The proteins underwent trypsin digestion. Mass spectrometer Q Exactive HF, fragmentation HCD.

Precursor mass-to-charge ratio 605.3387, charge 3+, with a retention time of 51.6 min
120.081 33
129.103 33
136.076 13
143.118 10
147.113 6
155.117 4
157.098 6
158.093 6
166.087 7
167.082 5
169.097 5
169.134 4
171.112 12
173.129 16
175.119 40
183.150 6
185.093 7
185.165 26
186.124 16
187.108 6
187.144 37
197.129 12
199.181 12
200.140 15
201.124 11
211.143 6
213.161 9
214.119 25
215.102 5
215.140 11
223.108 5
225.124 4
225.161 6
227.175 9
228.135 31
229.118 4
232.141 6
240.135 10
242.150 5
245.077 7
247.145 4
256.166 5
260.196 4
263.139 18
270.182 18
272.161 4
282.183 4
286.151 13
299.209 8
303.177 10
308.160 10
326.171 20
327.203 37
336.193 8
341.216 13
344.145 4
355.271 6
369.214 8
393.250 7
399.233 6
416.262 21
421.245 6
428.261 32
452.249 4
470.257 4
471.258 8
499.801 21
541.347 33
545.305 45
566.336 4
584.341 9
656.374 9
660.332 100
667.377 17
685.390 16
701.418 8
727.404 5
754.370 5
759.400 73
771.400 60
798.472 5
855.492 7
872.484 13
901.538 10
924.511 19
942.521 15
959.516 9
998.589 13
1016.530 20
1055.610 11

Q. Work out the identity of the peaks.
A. b3^2 = 157.098, y1-NH3 = 158.093, y1 = 175.119, internal TGL = 272.161, y2-NH3 = 286.151, y2 = 303.177, internal VDE = 344.145, internal PTGL = 369.214, y3-NH3 = 399.233, y3 = 416.262, b5 = 471.258, y4 = 545.305, b6-H2O = 566.336, b6 = 584.341, y5 = 660.332, b7-H2O = 667.377, b7 = 685.390, y6 = 759.400, b8 = 798.472, b9 = 855.492, y7 = 872.484, b10-H2O = 924.511, b10 = 942.521, y8 = 959.516, y9 = 1016.530, b11 = 1055.610

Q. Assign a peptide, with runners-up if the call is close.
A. KSPTGLTLGSLVDEIQR
Estimated confidence: very high, 99%

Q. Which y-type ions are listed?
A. y1, y2, y3, y4, y5, y6, y7, y8 and y9.

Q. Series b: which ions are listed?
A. b3, b5, b6, b7, b8, b9, b10 and b11.

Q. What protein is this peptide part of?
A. Peroxisomal bifunctional enzyme (Ehhadh, Q9DBM2), residues 67 to 83.